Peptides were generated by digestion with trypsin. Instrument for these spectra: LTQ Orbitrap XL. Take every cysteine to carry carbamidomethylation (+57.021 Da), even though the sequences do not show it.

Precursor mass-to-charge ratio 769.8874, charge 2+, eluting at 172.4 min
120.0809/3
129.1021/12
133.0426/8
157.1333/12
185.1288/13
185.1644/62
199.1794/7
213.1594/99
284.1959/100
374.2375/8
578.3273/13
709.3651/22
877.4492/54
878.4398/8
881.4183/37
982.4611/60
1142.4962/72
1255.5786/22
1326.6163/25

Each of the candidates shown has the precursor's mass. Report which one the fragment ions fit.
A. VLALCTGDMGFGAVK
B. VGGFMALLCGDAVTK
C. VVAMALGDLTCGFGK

Option: A; peptide: VLALCTGDMGFGAVK. The b and y ions that match come to 10 for A, 0 for B and 0 for C.

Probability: 99%
Ions assigned:
- 374.24: y4
- 578.33: y6
- 709.37: y7
- 881.42: y9
- 982.46: y10
- 1142.50: y11
- 1255.58: y12
- 1326.62: y13
- 213.16: b2
- 284.20: b3
- 129.10: y1-H2O
- 185.16: a2
- 157.13: int(LA-CO)
- 185.13: int(LA)
- 120.08: Imm-F
- 133.04: Imm-C(cam)